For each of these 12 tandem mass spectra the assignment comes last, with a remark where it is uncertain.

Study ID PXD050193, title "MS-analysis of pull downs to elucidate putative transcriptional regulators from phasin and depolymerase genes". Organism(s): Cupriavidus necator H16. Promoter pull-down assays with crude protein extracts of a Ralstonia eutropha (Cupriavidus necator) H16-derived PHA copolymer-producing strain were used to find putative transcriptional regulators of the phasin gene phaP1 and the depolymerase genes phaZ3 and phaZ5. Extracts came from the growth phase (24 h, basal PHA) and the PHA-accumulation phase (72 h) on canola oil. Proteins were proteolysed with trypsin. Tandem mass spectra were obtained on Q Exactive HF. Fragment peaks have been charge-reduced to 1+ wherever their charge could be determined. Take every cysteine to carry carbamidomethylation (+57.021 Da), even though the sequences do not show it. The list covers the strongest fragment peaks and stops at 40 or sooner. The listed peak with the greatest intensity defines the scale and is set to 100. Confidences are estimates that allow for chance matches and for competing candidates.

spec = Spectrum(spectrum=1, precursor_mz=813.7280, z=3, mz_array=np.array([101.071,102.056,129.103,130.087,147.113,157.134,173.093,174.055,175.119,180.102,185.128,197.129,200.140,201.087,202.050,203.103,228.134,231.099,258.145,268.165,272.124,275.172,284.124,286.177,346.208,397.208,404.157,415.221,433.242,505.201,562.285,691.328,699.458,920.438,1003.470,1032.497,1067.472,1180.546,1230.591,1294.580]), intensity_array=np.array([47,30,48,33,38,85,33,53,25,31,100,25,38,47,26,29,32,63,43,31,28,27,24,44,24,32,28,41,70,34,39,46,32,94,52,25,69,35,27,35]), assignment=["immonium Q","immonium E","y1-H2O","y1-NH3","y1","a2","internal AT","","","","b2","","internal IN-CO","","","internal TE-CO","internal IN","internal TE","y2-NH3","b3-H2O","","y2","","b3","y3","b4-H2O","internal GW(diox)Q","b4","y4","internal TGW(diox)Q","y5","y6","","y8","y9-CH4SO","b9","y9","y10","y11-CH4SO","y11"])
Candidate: LATELTGW(diox)QINIM(ox)TQEESAQK
How sure: 0.85
Not ruled out: n/a
Monoisotopic mass: 2438.1635 Da; Precursor mass error: -0.6 ppm; Bonds covered: 14 of 20; Taxon: Cupriavidus necator; Measured neutral mass: 2438.162 Da; Residues whose order the peaks leave open: L1-A2, L5-Q9, T14-Q15

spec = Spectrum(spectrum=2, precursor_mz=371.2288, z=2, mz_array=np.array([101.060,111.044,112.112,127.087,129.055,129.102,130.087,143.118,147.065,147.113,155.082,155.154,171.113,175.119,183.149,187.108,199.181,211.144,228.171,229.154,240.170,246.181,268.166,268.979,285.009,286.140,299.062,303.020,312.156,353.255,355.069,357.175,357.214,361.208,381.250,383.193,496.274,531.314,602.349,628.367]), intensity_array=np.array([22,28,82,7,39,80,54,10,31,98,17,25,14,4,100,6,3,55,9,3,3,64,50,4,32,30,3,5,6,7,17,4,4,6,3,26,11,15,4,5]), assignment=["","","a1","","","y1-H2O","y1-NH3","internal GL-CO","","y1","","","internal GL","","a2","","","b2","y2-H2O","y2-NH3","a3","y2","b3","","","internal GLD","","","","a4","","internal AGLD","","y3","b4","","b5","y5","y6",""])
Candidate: (+26)-IAGLDVK
How sure: 0.90
Not ruled out: n/a
Monoisotopic mass: 740.4432 Da; Precursor mass error: -0.3 ppm; Bonds covered: 6 of 6; Taxon: Cupriavidus necator; Measured neutral mass: 740.443 Da; Residues whose order the peaks leave open: none

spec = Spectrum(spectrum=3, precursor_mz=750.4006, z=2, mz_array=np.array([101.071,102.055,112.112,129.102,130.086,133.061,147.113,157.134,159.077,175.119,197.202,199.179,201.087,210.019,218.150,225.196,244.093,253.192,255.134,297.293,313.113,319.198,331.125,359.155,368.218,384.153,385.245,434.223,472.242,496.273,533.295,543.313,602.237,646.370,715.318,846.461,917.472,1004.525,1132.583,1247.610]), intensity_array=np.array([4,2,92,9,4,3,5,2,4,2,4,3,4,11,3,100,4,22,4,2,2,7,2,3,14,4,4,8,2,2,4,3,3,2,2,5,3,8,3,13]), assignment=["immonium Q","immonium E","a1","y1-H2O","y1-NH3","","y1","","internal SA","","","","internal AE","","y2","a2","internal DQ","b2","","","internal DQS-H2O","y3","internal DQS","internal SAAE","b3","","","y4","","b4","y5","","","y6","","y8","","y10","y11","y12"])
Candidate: (+26)-LIDQSAAEIVDTAK
How sure: 0.85
Not ruled out: n/a
Monoisotopic mass: 1498.7879 Da; Precursor mass error: -0.8 ppm; Bonds covered: 10 of 13; Taxon: Cupriavidus necator; Measured neutral mass: 1498.787 Da; Residues whose order the peaks leave open: L1-I2, S5-A6, A7-E8

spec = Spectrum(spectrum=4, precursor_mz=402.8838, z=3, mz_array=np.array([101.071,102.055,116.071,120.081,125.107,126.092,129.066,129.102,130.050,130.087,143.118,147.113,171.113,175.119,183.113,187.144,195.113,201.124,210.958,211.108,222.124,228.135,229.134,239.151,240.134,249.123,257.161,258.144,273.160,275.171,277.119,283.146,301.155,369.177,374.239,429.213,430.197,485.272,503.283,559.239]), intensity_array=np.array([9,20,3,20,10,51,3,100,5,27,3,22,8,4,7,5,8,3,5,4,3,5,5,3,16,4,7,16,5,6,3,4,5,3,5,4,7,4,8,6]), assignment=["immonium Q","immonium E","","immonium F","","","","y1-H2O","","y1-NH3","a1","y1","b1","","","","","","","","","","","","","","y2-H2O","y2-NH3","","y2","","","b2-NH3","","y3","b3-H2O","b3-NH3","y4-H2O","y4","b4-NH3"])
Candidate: (ac)-KFEEKEVQK
How sure: 0.90
Not ruled out: n/a
Monoisotopic mass: 1205.6292 Da; Precursor mass error: +0.3 ppm; Bonds covered: 5 of 8; Taxon: Cupriavidus necator; Measured neutral mass: 1205.630 Da; Residues whose order the peaks leave open: F2-K5

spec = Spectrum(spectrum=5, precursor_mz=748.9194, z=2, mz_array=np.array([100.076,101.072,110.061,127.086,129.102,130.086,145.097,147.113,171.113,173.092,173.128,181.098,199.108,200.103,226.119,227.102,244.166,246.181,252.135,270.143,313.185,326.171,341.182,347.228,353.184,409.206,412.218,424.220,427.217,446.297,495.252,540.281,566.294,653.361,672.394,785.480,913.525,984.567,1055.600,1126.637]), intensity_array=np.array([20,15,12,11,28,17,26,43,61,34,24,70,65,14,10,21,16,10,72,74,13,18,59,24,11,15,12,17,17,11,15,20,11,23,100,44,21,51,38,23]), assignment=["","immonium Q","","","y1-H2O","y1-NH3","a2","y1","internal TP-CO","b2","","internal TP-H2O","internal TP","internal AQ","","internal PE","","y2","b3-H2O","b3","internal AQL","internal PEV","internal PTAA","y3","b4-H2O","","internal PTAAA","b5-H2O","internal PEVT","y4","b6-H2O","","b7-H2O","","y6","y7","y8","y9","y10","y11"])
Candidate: ATPTAAAQLPEVTVK
How sure: 0.99
Not ruled out: n/a
Monoisotopic mass: 1495.8246 Da; Precursor mass error: -0.2 ppm; Bonds covered: 12 of 14; Measured neutral mass: 1495.824 Da; Residues whose order the peaks leave open: A1-T2, P10-E11

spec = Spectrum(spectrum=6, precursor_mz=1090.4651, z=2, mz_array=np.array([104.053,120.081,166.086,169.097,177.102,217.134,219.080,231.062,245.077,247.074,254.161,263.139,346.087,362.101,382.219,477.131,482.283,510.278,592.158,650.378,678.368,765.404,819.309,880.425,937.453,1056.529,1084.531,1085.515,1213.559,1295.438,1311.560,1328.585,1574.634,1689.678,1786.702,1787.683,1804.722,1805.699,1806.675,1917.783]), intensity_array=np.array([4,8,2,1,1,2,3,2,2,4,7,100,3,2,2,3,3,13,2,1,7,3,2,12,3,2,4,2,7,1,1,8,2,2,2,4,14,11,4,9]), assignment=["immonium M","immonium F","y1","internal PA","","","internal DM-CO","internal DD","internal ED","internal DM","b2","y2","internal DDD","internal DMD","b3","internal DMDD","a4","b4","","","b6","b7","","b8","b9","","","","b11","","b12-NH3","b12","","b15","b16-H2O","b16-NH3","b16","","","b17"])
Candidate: RPQQPASN(deam)GFEDMDDDIPF
How sure: 0.99
Not ruled out: n/a
Monoisotopic mass: 2178.9164 Da; Precursor mass error: -0.4 ppm; Bonds covered: 13 of 18; Measured neutral mass: 2178.916 Da; Residues whose order the peaks leave open: R1-P2, P5-A6, F10-E11, M13-D15

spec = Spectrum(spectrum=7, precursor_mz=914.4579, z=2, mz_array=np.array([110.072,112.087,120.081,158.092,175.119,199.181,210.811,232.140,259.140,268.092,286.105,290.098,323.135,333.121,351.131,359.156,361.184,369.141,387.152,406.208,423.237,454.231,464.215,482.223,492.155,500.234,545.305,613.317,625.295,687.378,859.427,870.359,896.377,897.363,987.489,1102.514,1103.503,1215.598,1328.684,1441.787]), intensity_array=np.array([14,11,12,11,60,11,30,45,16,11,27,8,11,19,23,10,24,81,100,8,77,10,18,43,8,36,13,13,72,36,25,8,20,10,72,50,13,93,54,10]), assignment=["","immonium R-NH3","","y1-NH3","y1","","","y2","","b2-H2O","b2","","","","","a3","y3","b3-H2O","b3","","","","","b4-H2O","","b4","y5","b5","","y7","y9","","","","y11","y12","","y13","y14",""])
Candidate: (ac)-ENTIIIDGAGDAAAIEGR
How sure: 0.90
Not ruled out: n/a
Monoisotopic mass: 1826.9010 Da; Precursor mass error: +0.1 ppm; Bonds covered: 12 of 17; Taxon: Cupriavidus necator; Measured neutral mass: 1826.901 Da; Residues whose order the peaks leave open: E1-N2, G8-A9, G10-D11, A14-I15

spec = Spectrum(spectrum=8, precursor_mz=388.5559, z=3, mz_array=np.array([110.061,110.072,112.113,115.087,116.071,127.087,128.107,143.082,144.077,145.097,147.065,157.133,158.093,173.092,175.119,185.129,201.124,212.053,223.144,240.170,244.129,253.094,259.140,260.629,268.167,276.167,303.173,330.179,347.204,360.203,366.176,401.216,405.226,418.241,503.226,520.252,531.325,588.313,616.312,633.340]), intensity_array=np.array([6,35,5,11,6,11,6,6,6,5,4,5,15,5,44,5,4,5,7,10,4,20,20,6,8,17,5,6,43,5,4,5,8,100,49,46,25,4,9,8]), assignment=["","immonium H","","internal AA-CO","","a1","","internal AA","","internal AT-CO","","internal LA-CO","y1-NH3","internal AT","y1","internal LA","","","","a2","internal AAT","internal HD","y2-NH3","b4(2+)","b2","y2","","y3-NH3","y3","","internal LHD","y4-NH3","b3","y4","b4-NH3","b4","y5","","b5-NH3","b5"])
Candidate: (+26)-QLHDILAATR
How sure: 0.85
Not ruled out: n/a
Monoisotopic mass: 1162.6459 Da; Precursor mass error: +0.0 ppm; Bonds covered: 8 of 9; Taxon: Cupriavidus necator; Measured neutral mass: 1162.646 Da; Residues whose order the peaks leave open: Q1-L2

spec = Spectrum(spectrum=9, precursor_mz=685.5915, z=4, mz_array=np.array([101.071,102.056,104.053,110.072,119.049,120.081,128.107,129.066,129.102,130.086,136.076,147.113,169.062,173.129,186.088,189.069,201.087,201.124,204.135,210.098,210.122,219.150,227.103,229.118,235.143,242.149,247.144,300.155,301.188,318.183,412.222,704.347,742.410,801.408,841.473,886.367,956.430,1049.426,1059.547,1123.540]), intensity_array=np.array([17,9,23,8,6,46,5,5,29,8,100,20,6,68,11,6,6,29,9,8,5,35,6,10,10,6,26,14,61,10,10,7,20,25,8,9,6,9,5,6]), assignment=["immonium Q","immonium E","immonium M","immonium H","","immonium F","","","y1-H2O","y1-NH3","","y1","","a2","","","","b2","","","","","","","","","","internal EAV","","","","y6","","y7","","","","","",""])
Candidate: TVGQEAVQIHGGM(ox)GVTNELPAAHMFK with an M+1 precursor
How sure: 0.60
Not ruled out: n/a
Measured neutral mass: 2738.337 Da (M+1 peak)

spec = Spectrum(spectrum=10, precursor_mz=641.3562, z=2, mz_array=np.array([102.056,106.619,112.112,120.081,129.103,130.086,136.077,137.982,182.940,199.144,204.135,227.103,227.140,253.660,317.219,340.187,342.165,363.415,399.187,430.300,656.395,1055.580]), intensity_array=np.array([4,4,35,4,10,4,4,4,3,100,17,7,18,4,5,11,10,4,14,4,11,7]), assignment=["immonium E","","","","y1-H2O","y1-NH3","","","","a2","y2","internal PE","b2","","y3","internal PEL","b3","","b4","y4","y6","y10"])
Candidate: (+26)-SLDGLNPELIGK
How sure: 0.90
Not ruled out: n/a
Monoisotopic mass: 1280.6976 Da; Precursor mass error: +0.2 ppm; Bonds covered: 7 of 11; Taxon: Cupriavidus necator; Measured neutral mass: 1280.698 Da; Residues whose order the peaks leave open: S1-L2, L5-N6, P7-E8, G11-K12

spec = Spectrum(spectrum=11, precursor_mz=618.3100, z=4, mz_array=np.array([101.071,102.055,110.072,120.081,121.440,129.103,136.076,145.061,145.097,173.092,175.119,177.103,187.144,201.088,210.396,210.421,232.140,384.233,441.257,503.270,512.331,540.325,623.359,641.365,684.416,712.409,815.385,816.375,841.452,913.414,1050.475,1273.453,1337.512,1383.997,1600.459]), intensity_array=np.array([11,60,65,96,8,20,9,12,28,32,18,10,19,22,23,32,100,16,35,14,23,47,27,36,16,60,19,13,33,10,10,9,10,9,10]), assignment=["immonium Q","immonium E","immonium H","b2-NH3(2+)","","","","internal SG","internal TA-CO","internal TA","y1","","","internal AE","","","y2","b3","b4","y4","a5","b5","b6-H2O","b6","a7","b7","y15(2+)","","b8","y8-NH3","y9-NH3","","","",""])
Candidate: RVQGVTAESGGFTIHPNTDRN(deam)GR
How sure: 0.90
Not ruled out: n/a
Monoisotopic mass: 2469.2109 Da; Precursor mass error: -0.0 ppm; Bonds covered: 9 of 22; Taxon: Cupriavidus necator; Measured neutral mass: 2469.211 Da; Residues whose order the peaks leave open: R1-Q3, S9-D19, R20-N21

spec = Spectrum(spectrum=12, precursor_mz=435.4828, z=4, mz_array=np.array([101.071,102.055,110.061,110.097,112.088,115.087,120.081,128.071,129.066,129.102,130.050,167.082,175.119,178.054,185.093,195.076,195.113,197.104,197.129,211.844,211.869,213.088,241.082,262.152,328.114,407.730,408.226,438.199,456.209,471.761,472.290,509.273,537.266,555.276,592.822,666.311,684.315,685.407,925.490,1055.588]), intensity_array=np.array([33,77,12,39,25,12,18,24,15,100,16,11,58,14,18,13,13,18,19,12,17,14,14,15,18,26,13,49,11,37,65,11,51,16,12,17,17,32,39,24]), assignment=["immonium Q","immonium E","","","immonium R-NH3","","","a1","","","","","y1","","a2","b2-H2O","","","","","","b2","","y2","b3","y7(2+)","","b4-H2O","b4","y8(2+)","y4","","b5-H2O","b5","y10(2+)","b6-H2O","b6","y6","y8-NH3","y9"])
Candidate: (+26)-EGDKVEIQEGRPLSR
How sure: 0.90
Not ruled out: n/a
Monoisotopic mass: 1737.9010 Da; Precursor mass error: +0.7 ppm; Bonds covered: 11 of 14; Taxon: Cupriavidus necator; Measured neutral mass: 1737.902 Da; Residues whose order the peaks leave open: E1-G2, G10-R11, P12-L13